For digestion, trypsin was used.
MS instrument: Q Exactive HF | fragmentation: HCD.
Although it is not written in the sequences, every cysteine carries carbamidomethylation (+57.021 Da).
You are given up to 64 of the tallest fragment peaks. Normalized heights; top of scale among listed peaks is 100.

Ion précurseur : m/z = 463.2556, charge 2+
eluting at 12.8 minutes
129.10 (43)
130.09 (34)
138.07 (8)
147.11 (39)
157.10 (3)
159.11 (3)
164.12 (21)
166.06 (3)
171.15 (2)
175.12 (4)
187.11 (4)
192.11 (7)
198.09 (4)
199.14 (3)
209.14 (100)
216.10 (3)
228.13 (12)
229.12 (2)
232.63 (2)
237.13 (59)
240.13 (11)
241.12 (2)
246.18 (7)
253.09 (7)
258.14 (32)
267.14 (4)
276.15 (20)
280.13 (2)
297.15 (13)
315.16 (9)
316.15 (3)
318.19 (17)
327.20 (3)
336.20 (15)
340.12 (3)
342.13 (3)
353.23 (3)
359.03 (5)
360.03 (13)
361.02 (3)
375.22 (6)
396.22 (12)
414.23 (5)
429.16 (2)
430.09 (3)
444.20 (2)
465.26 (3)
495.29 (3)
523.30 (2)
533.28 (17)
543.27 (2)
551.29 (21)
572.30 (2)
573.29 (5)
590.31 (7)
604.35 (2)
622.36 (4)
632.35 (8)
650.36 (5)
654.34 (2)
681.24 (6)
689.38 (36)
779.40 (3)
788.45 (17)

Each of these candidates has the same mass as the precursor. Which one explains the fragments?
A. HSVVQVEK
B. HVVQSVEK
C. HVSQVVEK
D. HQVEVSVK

Best fit: B

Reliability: firm, 99%
Peaks accounted for: 129.10 is y1-18, 130.09 is y1-17, 147.11 is y1, 159.11 is internal-SV-28, 171.15 is internal-VV-28, 187.11 is internal-SV, 198.09 is internal-QS-18, 199.14 is internal-VV, 209.14 is a2, 216.10 is internal-QS, 228.13 is internal-VQ, 229.12 is internal-VE, 232.63 is b4^2, 237.13 is b2, 258.14 is y2-18, 267.14 is b5-18^2, 276.15 is y2, 297.15 is internal-VQS-18, 315.16 is internal-VQS, 316.15 is internal-SVE, 318.19 is b3-18, 327.20 is internal-VVQ, 336.20 is b3, 375.22 is y3, 414.23 is internal-VVQS, 444.20 is internal-QSVE, 523.30 is a5, 533.28 is b5-18, 551.29 is b5, 572.30 is y5-18, 573.29 is y5-17, 590.31 is y5, 622.36 is a6, 632.35 is b6-18, 650.36 is b6, 689.38 is y6, 779.40 is b7, 788.45 is y7